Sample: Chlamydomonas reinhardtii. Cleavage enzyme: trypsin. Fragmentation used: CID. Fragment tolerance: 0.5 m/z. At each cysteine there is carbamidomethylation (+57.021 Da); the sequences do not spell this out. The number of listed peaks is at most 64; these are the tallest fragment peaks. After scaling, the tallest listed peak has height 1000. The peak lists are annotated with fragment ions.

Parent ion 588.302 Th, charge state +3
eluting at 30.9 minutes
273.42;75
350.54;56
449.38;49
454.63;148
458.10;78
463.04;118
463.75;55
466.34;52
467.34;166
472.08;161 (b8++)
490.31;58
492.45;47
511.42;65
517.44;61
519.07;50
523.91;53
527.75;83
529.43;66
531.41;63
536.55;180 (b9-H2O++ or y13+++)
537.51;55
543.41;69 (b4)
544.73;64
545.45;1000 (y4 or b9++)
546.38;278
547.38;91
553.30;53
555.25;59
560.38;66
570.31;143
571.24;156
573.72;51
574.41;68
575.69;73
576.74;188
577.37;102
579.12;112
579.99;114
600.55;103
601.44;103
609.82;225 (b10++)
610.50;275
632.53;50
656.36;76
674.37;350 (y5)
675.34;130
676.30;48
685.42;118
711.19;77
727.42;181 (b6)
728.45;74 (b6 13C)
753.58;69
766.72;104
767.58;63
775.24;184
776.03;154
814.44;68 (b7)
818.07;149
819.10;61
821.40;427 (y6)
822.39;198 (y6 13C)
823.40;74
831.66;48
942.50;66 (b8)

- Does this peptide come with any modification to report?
  No, none to report.

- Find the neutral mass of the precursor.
  From (m/z − 1.00728) × 3 we get 1761.884 Da.

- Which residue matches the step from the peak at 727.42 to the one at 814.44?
  The distance between the peaks is 87.02, which fits the residue mass of serine (S), 87.03.

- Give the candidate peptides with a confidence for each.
  RKEELASQFEPLCR, very high, 99%

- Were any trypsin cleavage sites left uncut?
  Uncut after R1 and K2; total 2.

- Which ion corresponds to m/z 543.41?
  The ion b4 accounts for m/z 543.41: the first 4 residues (RKEE), charge 1+.